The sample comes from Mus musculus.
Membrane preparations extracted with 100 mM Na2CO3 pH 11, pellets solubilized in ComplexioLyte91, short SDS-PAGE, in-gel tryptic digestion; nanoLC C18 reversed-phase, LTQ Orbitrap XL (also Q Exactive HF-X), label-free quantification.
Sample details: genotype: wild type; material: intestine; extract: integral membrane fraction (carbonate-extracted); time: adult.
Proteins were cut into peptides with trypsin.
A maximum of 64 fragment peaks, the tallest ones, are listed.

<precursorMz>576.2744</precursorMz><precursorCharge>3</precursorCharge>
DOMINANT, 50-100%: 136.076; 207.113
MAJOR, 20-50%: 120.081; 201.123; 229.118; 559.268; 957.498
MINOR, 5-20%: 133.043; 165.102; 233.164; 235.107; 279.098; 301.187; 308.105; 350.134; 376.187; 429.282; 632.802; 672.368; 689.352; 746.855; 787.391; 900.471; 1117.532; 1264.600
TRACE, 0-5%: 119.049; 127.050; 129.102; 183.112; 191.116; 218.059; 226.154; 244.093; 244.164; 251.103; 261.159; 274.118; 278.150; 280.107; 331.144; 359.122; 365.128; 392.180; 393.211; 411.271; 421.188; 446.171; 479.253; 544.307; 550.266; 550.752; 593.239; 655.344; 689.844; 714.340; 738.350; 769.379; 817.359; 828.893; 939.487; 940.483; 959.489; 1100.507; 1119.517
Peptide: AYDLFC(cam)GLDQDKGPK (prob. 99%)
Mods: carbamidomethylation on C6
Chemical formula: C76H115N19O25S
Calculated mass: 1725.8032 Da
Error: -1.1 ppm
Explained intensity: 93%
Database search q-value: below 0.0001
From protein: Sodium/glucose cotransporter 1 (Slc5a1, Q8C3K6)
Position in protein: 606-620
Observed mass: 1725.801 Da
Order not fixed by the main ion series: A1-Y2, P14-K15
Marked peaks:
  244.164 y_2
  301.187 y_3
  429.282 y_4
  544.307 y_5
  672.368 y_6
  787.391 y_7
  900.471 y_8
  957.498 y_9
  479.253 y_9++
  1117.532 y_10
  559.268 y_10++
  1264.600 y_11
  632.802 y_11++
  689.352 y_12++
  746.855 y_13++
  235.107 b_2
  350.134 b_3
  129.102 y_1-H2O
  226.154 y_2-H2O
  411.271 y_4-H2O
  655.344 y_6-NH3
  769.379 y_7-H2O
  939.487 y_9-H2O
  940.483 y_9-NH3
  1100.507 y_10-NH3
  550.266 y_10-H2O++
  550.752 y_10-NH3++
  738.350 y_13-NH3++
  207.113 a_2
  201.123 internal-DL-CO
  218.059 internal-C(cam)G
  229.118 internal-DL
  233.164 internal-LF-CO
  244.093 internal-DQ
  251.103 internal-YD-CO
  261.159 internal-LF
  279.098 internal-YD
  308.105 internal-FC(cam)
  331.144 internal-C(cam)GL
  359.122 internal-DQD
  365.128 internal-FC(cam)G
  376.187 internal-DLF
  392.180 internal-YDL
  421.188 internal-LFC(cam)
  446.171 internal-C(cam)GLD
  120.081 immonium F
  133.043 immonium C(cam)
  136.076 immonium Y